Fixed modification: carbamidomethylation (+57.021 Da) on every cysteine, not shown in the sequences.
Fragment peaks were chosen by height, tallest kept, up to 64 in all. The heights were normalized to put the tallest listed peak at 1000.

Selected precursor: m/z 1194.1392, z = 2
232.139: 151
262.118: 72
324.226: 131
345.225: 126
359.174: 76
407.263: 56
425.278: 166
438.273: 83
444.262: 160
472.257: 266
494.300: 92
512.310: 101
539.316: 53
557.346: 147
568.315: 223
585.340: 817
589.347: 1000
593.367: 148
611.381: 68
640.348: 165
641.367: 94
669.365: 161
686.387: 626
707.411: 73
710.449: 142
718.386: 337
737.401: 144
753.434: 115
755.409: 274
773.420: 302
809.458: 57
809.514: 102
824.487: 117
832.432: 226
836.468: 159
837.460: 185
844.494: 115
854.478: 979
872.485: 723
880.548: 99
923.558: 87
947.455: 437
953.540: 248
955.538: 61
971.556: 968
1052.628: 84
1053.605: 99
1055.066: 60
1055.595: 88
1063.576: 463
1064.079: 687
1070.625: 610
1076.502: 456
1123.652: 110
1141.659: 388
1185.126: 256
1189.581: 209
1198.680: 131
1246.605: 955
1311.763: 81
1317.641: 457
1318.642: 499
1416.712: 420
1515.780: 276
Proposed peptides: {"FNPLLTSVVVAGLEN[Deamidated]NEPFLGR": "strong, 90%", "FNPLLTSVVVAGLENN[Deamidated]EPFLGR": "very weak, 10%"}
Localization is not certain.
Formula: C109H171N27O33 | Theoretical neutral mass: 2386.2533 Da | Precursor mass error: +4.4 ppm | Explained intensity: 87% | Bonds covered: 18 of 21 | Precursor neutral mass: 2386.264 Da | Order not fixed by the main ion series: F1-N2, P18-F19, G21-R22
What each peak is, taking the likeliest candidate:
y2	232.139
b2	262.118
internal-PLL	324.226
y3	345.225
b3	359.174
internal-PLLT	425.278
internal-NPLL	438.273
a4	444.262
b4	472.257
internal-PLLTS	512.310
a5	557.346
b5-NH3	568.315
b5	585.340
y5	589.347
b6-NH3	669.365
b6	686.387
y6	718.386
b7-H2O	755.409
b7	773.420
y7	832.432
a8	844.494
b8-H2O	854.478
b8	872.485
y8	947.455
b9-H2O	953.540
b9	971.556
b10-NH3	1053.605
y20-NH3^2	1055.066
y20^2	1063.576
y20^2 iso1	1064.079
b10	1070.625
y9	1076.502
b11-H2O	1123.652
b11	1141.659
p-H2O^2	1185.126
y10	1189.581
b12	1198.680
y11	1246.605
b13	1311.763
y12	1317.641
y12 iso1	1318.642
y13	1416.712
y14	1515.780

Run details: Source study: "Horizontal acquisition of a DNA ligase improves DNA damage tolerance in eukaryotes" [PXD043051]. The biological material was derived from Adineta vaga. Sample conditions: material: whole animal soluble protein extract. Proteolysis: trypsin. Instrument = timsTOF Pro.